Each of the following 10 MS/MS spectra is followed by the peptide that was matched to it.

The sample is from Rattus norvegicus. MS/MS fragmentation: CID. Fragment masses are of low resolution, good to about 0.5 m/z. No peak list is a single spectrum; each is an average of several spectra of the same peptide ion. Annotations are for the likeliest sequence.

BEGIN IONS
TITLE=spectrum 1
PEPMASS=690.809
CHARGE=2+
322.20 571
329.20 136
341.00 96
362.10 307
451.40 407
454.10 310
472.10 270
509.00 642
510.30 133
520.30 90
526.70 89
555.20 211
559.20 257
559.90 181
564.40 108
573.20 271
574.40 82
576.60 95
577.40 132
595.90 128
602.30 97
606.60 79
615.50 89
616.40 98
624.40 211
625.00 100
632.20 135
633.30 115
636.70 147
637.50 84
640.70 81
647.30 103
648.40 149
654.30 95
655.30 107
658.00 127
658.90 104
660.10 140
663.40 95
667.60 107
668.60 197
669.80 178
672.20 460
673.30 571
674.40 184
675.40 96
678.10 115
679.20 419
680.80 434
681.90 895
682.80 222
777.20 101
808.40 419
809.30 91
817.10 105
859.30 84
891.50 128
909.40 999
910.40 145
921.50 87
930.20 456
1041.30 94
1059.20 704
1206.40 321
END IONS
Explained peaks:
322.20 → y2 +FR
451.40 → y3 +E
564.40 → y4 +L
679.20 → y5 +D
808.40 → y6 +E
909.40 → y7 +T
472.10 → b4
573.20 → b5 +T
817.10 → b7 +ED
930.20 → b8 +L
1059.20 → b9 +E
1206.40 → b10 +F
341.00 → b3-H2O
454.10 → b4-H2O
1041.30 → b9-H2O
555.20 → b5-H2O or y9(2+)
681.90 → prec-H2O(2+)
809.30 → y6 isotope
910.40 → y7 isotope
Proposed sequence: C(pyrocam)QSLTEDLEFR
Estimated confidence: high

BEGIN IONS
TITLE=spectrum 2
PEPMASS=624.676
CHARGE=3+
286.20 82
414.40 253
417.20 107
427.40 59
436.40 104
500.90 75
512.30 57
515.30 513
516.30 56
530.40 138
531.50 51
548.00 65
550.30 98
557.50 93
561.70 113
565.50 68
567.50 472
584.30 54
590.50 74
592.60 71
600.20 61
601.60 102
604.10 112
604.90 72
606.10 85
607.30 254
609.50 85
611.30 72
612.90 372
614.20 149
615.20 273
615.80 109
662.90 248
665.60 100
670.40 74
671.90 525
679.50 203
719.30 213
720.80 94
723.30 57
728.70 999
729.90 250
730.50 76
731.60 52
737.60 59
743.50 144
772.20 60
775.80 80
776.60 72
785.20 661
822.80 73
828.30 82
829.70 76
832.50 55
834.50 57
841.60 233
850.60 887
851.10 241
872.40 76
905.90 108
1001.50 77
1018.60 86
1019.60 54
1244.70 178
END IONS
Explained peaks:
414.40 → y4
515.30 → y5 +T
743.50 → y7 +DL
436.40 → y8(2+) +K
500.90 → y9(2+) +E
550.30 → y10(2+) +V
607.30 → y11(2+) +N
671.90 → y12(2+) +E
728.70 → y13(2+) +I
785.20 → y14(2+) +L
850.60 → y15(2+) +M
567.50 → y15(3+)
417.20 → b4
530.40 → b5 +I
872.40 → b8 +ENV
1001.50 → b9 +E
565.50 → b10(2+) +K
1244.70 → b11 +D
679.50 → b12(2+) +L
427.40 → y8-H2O(2+)
662.90 → y12-H2O(2+)
841.60 → y15-H2O(2+)
286.20 → b3-H2O
512.30 → b5-H2O
670.40 → b12-H2O(2+)
516.30 → y5 isotope
531.50 → b5 isotope
Proposed sequence: ATMLIENVEKDLTPGLK
Estimated confidence: high

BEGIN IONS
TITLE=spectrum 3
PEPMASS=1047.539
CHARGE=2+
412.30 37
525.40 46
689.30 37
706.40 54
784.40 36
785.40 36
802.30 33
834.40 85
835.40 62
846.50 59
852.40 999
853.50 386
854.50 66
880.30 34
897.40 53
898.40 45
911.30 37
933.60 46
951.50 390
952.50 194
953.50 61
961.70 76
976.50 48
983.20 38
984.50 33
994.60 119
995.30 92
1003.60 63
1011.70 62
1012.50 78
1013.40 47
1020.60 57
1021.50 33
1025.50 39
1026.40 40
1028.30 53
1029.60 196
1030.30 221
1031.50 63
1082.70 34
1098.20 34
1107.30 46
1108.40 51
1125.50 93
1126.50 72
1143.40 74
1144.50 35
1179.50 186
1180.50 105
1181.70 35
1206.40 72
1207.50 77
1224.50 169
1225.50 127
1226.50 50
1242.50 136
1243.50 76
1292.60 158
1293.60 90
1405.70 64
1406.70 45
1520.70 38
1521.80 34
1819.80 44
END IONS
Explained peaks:
852.40 → y7
951.50 → y8 +V
1179.50 → y10 +DI
1292.60 → y11 +L
1405.70 → y12 +I
1520.70 → y13 +D
689.30 → b7
802.30 → b8 +I
1030.30 → b10 +LD
1143.40 → b11 +I
1242.50 → b12 +V
1819.80 → b17
834.40 → y7-H2O
897.40 → b9-H2O
1125.50 → b11-H2O
1224.50 → b12-H2O
853.50 → y7 isotope
952.50 → y8 isotope
1031.50 → b10 isotope
1144.50 → b11 isotope
1180.50 → y10 isotope
1243.50 → b12 isotope
1293.60 → y11 isotope
1406.70 → y12 isotope
1521.80 → y13 isotope
Proposed sequence: ATTGNEDILDIVPTEIHQK
Estimated confidence: high

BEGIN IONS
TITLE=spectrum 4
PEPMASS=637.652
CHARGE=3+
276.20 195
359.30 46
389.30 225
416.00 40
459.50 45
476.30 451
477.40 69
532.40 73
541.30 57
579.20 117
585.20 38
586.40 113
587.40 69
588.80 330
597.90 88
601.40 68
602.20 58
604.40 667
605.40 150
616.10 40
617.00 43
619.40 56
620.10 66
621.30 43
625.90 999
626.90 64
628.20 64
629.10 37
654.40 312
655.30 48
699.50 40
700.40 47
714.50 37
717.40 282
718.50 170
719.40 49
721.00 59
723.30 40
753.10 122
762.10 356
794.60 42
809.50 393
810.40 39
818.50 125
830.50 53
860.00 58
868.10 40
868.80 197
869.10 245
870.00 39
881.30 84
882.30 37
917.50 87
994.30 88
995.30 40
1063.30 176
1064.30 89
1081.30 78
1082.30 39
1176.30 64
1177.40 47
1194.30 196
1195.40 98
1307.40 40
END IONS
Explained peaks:
276.20 → y2 +TR
389.30 → y3 +I
476.30 → y4 +S
604.40 → y5 +Q
717.40 → y6 +L
359.30 → y6(2+)
830.50 → y7 +L
917.50 → y8 +S
459.50 → y8(2+)
723.30 → y12(2+)
881.30 → b7
994.30 → b8 +L
1081.30 → b9 +S
541.30 → b9(2+)
597.90 → b10(2+) +L
654.40 → b11(2+) +L
762.10 → b13(2+) +QS
818.50 → b14(2+) +I
869.10 → b15(2+) +T
586.40 → y5-H2O
699.50 → y6-H2O
700.40 → y6-NH3
588.80 → b10-H2O(2+)
753.10 → b13-H2O(2+)
809.50 → b14-H2O(2+)
860.00 → b15-H2O(2+)
477.40 → y4 isotope
605.40 → y5 isotope
882.30 → b7 isotope
995.30 → b8 isotope
1082.30 → b9 isotope
Proposed sequence: ASFC(cam)WNDLSLLQSITR
Estimated confidence: high

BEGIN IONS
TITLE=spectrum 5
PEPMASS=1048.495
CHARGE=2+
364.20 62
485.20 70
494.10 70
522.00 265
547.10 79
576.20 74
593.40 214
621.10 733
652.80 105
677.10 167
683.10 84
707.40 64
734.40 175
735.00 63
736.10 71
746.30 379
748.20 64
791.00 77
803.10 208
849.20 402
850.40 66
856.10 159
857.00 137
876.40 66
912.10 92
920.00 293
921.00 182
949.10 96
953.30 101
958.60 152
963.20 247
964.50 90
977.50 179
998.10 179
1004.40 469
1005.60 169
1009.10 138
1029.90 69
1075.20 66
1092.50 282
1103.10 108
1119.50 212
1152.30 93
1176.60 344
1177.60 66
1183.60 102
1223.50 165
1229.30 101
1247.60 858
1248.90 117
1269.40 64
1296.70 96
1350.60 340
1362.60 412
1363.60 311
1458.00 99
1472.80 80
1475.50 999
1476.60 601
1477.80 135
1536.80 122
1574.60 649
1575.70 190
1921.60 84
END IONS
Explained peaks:
746.30 → y5
1004.40 → y7 +EE
1119.50 → y8 +D
1176.60 → y9 +G
1247.60 → y10 +A
1362.60 → y11 +D
1475.50 → y12 +I
1574.60 → y13 +V
522.00 → b5
621.10 → b6 +V
734.40 → b7 +I
849.20 → b8 +D
977.50 → b10 +AG
1092.50 → b11 +D
1350.60 → b13 +EE
1536.80 → b14 +W
1921.60 → b17 +WQA
494.10 → a5
593.40 → a6
1005.60 → y7 isotope
1177.60 → y9 isotope
1363.60 → y11 isotope
1476.60 → y12 isotope
1575.70 → y13 isotope
Proposed sequence: GDVLHVIDAGDEEWWQAR
Estimated confidence: high

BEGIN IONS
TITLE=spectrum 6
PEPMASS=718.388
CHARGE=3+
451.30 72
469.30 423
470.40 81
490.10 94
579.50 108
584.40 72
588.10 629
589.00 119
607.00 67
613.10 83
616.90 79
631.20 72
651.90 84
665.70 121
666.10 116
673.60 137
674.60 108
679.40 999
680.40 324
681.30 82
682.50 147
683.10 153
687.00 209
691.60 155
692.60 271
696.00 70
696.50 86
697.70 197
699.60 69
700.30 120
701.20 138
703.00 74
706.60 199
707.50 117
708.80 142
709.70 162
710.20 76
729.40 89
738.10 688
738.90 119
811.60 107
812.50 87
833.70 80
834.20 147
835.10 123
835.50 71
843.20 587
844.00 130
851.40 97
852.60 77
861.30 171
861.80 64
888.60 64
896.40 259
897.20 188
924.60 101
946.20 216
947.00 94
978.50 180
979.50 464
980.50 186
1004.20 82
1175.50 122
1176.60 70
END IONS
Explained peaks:
469.30 → y5
679.40 → y7 +PL
978.50 → y10 +GNQ
588.10 → y12(2+) +PV
651.90 → y13(2+) +Q
861.30 → y17(2+)
896.40 → y18(2+) +A
946.20 → y19(2+) +V
631.20 → y19(3+)
851.40 → b8
979.50 → b9 +Q
1175.50 → b11 +PV
616.90 → b12(2+) +G
738.10 → b14(2+) +NQ
843.20 → b16(2+) +PL
1004.20 → b20(2+)
451.30 → y5-H2O
490.10 → y10(2+) or b9(2+)
470.40 → y5 isotope
680.40 → y7 isotope
980.50 → b9 isotope
1176.60 → b11 isotope
Proposed sequence: DFVAPHLAQPVGNQPLPPGAK
Estimated confidence: high

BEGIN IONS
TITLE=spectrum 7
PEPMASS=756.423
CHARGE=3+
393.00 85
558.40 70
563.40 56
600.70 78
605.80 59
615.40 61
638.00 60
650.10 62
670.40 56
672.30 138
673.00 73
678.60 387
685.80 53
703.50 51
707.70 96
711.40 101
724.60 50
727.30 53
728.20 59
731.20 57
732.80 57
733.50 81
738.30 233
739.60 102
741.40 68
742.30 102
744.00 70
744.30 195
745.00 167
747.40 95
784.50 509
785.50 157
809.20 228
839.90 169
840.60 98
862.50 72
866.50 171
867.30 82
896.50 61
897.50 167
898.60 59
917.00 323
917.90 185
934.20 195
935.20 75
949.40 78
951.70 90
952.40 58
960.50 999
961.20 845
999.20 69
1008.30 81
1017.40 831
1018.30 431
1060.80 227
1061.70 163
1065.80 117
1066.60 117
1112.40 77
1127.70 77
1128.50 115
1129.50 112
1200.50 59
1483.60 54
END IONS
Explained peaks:
558.40 → y5
784.50 → y7 +PE
393.00 → y7(2+)
897.50 → y8 +L
809.20 → y14(2+)
866.50 → y15(2+) +D
917.00 → y16(2+) +T
960.50 → y17(2+) +S
1017.40 → y18(2+) +I
678.60 → y18(3+)
1060.80 → y19(2+) +S
685.80 → b12(2+)
1483.60 → b13 +L
742.30 → b13(2+)
670.40 → y6-NH3
951.70 → y17-H2O(2+)
1008.30 → y18-H2O(2+)
733.50 → b13-H2O(2+)
707.70 → y19(3+) or b19(3+)
785.50 → y7 isotope
898.60 → y8 isotope
Proposed sequence: FSISTDYSLKEVLPELGIKK
Estimated confidence: high

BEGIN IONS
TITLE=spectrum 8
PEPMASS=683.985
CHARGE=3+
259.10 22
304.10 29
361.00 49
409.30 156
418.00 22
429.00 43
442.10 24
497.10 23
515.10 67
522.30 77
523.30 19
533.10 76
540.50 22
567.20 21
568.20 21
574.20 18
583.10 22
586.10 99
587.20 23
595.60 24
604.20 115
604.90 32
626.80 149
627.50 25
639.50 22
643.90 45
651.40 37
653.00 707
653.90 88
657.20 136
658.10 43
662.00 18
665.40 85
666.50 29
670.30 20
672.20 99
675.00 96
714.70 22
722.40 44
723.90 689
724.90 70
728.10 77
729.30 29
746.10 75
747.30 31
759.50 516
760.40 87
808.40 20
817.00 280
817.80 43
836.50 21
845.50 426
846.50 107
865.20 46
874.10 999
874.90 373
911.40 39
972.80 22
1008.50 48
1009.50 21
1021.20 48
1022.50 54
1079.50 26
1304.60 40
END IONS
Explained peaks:
409.30 → y3 +PHR
522.30 → y4 +L
651.40 → y5 +E
722.40 → y6 +A
1008.50 → y9 +GTQ
1079.50 → y10 +A
1304.60 → y13 +PGA
653.00 → y13(2+)
723.90 → y15(2+) +AA
759.50 → y16(2+) +A
817.00 → y17(2+) +D
845.50 → y18(2+) +G
874.10 → y19(2+) +G
626.80 → y20(3+) +M
304.10 → b3 +DGM
361.00 → b4 +G
418.00 → b5 +G
533.10 → b6 +D
604.20 → b7 +A
675.00 → b8 +A
746.10 → b9 +A
515.10 → b6-H2O
586.10 → b7-H2O
657.20 → b8-H2O
523.30 → y4 isotope
587.20 → b7-H2O isotope
658.10 → b8-H2O isotope
1009.50 → y9 isotope
Proposed sequence: DGMGGDAAAPGAAGTQAELPHR
Estimated confidence: high

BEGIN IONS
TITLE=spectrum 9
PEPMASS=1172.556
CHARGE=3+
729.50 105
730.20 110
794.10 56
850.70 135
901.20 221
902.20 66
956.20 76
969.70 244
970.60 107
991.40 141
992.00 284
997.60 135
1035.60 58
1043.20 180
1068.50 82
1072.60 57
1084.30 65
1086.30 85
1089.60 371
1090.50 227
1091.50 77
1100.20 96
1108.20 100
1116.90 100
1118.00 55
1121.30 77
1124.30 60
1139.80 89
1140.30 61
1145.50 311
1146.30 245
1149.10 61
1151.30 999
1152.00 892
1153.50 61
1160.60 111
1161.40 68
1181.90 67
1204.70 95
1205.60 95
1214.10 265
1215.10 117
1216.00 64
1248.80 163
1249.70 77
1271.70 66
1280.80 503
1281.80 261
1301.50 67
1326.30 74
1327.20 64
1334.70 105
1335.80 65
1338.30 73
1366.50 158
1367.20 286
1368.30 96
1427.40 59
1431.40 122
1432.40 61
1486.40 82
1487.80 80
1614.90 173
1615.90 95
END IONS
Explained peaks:
1089.60 → y9
1204.70 → y10 +D
1301.50 → y11 +P
729.50 → y12(2+) +R
850.70 → y14(2+) +LE
901.20 → y15(2+) +T
969.70 → y16(2+) +H
1116.90 → y18(2+) +M(ox)F
1280.80 → y21(2+) +SLQ
1338.30 → y22(2+) +D
1366.50 → y23(2+) +G
1035.60 → y26(3+) +DQE
956.20 → b8
1214.10 → b20(2+)
1614.90 → b27(2+)
1271.70 → y21-H2O(2+)
1043.20 → b9 or y17(2+)
1108.20 → b18(2+) or y18-NH3(2+)
1431.40 → b12 or y24(2+)
1090.50 → y9 isotope
Proposed sequence: FTYDQEGDSLQM(ox)FHTLERPDQGFQIVELR
Estimated confidence: high

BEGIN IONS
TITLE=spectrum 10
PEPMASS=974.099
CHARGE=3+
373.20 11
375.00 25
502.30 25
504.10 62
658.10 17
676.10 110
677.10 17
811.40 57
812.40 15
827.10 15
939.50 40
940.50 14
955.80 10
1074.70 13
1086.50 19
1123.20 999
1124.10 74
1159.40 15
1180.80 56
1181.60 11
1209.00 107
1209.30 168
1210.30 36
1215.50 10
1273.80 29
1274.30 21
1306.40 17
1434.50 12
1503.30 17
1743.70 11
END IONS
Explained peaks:
373.20 → y3 +EPK
502.30 → y4 +E
811.40 → y7 +PLV
939.50 → y8 +Q
1086.50 → y9 +F
1123.20 → y20(2+)
1180.80 → y21(2+) +D
1209.30 → y22(2+) +G
1273.80 → y23(2+) +E
375.00 → b3 +C(pyrocam)C(cam)A
504.10 → b4 +E
676.10 → b6 +GD
677.10 → b6 isotope
812.40 → y7 isotope
940.50 → y8 isotope
Proposed sequence: C(pyrocam)C(cam)AEGDPPAC(cam)YGTVLAEFQPLVEEPK
Estimated confidence: fairly high